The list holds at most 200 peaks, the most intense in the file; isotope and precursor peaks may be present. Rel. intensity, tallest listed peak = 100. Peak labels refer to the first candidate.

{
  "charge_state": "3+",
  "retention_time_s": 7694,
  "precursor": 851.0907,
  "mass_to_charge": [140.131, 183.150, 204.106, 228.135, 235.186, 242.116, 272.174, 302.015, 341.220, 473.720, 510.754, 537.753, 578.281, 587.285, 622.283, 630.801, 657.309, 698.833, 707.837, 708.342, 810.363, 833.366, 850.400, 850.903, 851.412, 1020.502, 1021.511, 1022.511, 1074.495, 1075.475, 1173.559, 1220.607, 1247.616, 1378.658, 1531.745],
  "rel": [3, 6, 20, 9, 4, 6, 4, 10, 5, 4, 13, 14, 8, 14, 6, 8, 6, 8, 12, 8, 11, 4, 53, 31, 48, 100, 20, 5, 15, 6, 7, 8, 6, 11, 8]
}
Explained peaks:
| m/z | ion |
|---|---|
| 622.283 | y5+ |
| 810.363 | y7+ |
| 1020.502 | y9+ |
| 510.754 | y9++ |
| 1220.607 | y11+ |
| 473.720 | b8++ |
| 1074.495 | b9+ |
| 537.753 | b9++ |
| 1173.559 | b10+ |
| 587.285 | b10++ |
| 630.801 | b11++ |
| 1531.745 | b14+ |
| 578.281 | b10-H2O++ |
| 657.309 | b12-H2O++ |
| 707.837 | b13-H2O++ |
| 228.135 | int(QV) |
| 708.342 | b13-H2O++ M+1 |
| 1021.511 | y9+ M+1 |
| 1022.511 | y9+ M+2 |
Matches:
- ETSRPNW[Trp->Kynurenin]AQVSATVPITSC[Carbamidomethyl]SVEK (outside chance)
Precursor neutral mass: 2550.250 Da

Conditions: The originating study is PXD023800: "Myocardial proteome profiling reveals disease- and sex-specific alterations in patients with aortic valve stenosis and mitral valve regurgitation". Origin (species): Homo sapiens. Sample details: run type: pooled QC; method: Q Exactive HF-X, label-free data-dependent acquisition, unfractionated. Digestion protease: trypsin. Fragmentation was carried out by HCD.